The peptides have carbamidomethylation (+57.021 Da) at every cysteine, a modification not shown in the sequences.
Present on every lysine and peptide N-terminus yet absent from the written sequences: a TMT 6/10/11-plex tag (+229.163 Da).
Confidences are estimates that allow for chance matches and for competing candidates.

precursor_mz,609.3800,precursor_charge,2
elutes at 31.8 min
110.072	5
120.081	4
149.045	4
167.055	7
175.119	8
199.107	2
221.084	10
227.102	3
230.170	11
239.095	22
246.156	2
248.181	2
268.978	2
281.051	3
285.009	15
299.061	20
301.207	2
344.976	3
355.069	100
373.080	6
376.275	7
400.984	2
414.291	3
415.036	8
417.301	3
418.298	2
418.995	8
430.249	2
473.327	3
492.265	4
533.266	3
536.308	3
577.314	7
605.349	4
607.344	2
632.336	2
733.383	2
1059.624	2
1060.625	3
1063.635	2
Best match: AEGLLEK
Match probability: 0.90
Other candidates: none found
Mods: only the fixed ones | Elemental formula: C49[13C]8H98N10[15N]2O16 | Calculated mass: 1216.7433 Da | Error: +1.8 ppm | Cleavages seen: 3 of 6 | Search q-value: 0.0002 | Residues the ladder does not order: G3-E6
Identified fragments:
110.072	5 (n/a)
120.081	4 (n/a)
149.045	4 (n/a)
167.055	7 (n/a)
175.119	8 (n/a)
199.107	2 (n/a)
221.084	10 (n/a)
227.102	3 (n/a)
230.170	11 (whole tag)
239.095	22 (n/a)
246.156	2 (n/a)
248.181	2 (n/a)
268.978	2 (n/a)
281.051	3 (n/a)
285.009	15 (n/a)
299.061	20 (n/a)
301.207	2 (b1)
344.976	3 (n/a)
355.069	100 (n/a)
373.080	6 (n/a)
376.275	7 (y1)
400.984	2 (n/a)
414.291	3 (n/a)
415.036	8 (n/a)
417.301	3 (n/a)
418.298	2 (n/a)
418.995	8 (n/a)
430.249	2 (b2)
473.327	3 (n/a)
492.265	4 (n/a)
533.266	3 (n/a)
536.308	3 (n/a)
577.314	7 (n/a)
605.349	4 (n/a)
607.344	2 (n/a)
632.336	2 (n/a)
733.383	2 (n/a)
1059.624	2 (n/a)
1060.625	3 (n/a)
1063.635	2 (n/a)

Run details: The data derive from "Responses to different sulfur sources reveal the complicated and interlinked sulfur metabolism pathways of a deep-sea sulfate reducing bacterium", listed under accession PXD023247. Organism of origin: Oceanidesulfovibrio marinus. Sample conditions: run type: fraction series; strain: CS1; material: cells. Proteolysis: trypsin. MS/MS on Q Exactive Plus, fragmentation by HCD.